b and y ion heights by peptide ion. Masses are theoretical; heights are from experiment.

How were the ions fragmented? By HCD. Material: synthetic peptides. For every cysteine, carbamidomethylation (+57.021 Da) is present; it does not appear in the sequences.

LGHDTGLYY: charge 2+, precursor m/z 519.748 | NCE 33
mz: 182.0812, int: 100 y1 / mz: 308.1717, int: 9 b3 / mz: 345.1445, int: 37 y2
mz: 423.1987, int: 12 b4 / mz: 524.2463, int: 11 b5 / mz: 581.2678, int: 44 b6
mz: 694.3519, int: 71 b7 / mz: 857.4152, int: 16 b8

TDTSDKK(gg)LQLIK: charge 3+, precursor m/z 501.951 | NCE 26
mz: 147.1128, int: 8 y1 / mz: 217.0819, int: 25 b2 / mz: 260.1969, int: 2 y2
mz: 318.1296, int: 3 b3 / mz: 492.8318, int: 16 y7(2+) / mz: 501.3395, int: 2 y4
mz: 520.1885, int: 3 b5 / mz: 550.3453, int: 4 y8(2+) / mz: 593.8613, int: 19 y9(2+)
mz: 614.4236, int: 3 y5 / mz: 622.8277, int: 2 b10(2+) / mz: 644.3852, int: 100 y10(2+)
mz: 701.8986, int: 38 y11(2+)

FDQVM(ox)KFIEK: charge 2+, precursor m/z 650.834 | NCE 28
mz: 147.1128, int: 87 y1 / mz: 263.1026, int: 58 b2 / mz: 276.1554, int: 73 y2
mz: 389.2395, int: 41 y3 / mz: 391.1612, int: 100 b3 / mz: 490.2296, int: 27 b4
mz: 519.7863, int: 95 y8(2+) / mz: 536.3079, int: 49 y4 / mz: 577.2997, int: 79 y9(2+)
mz: 637.2650, int: 28 b5 / mz: 664.4028, int: 34 y5 / mz: 765.3600, int: 22 b6
mz: 811.4382, int: 95 y6 / mz: 910.5067, int: 72 y7 / mz: 912.4284, int: 39 b7
mz: 1025.5125, int: 55 b8 / mz: 1038.5652, int: 28 y8 / mz: 1153.5922, int: 13 y9
mz: 1154.5551, int: 43 b9

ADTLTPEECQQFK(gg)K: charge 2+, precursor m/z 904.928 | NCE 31
mz: 147.1128, int: 4 y1 / mz: 187.0713, int: 4 b2 / mz: 288.1190, int: 46 b3
mz: 389.2507, int: 11 y2 / mz: 401.2031, int: 11 b4 / mz: 502.2508, int: 18 b5
mz: 536.3191, int: 10 y3 / mz: 654.3061, int: 43 y9(2+) / mz: 664.3777, int: 7 y4
mz: 704.8299, int: 14 y10(2+) / mz: 792.4363, int: 4 y5 / mz: 811.8958, int: 1 y12(2+)
mz: 952.4669, int: 10 y6 / mz: 1081.5095, int: 12 y7 / mz: 1210.5521, int: 5 y8
mz: 1307.6049, int: 100 y9 / mz: 1408.6526, int: 16 y10

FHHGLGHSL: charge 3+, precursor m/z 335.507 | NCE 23
mz: 110.0706, int: 46 immonium H / mz: 132.1019, int: 21 y1 / mz: 211.6004, int: 17 b3(2+)
mz: 219.1339, int: 38 y2 / mz: 240.1111, int: 6 b4(2+) / mz: 263.6528, int: 3 y5(2+)
mz: 285.1346, int: 42 b2 / mz: 296.6532, int: 4 b5(2+) / mz: 356.1928, int: 3 y3
mz: 360.6930, int: 29 y7(2+) / mz: 393.6934, int: 50 b7(2+) / mz: 413.2143, int: 28 y4
mz: 422.1935, int: 16 b3 / mz: 429.2225, int: 100 y8(2+) / mz: 437.2094, int: 27 b8(2+)
mz: 479.2150, int: 6 b4 / mz: 526.2984, int: 6 y5 / mz: 583.3198, int: 22 y6
mz: 592.2991, int: 4 b5 / mz: 649.3205, int: 16 b6 / mz: 720.3787, int: 9 y7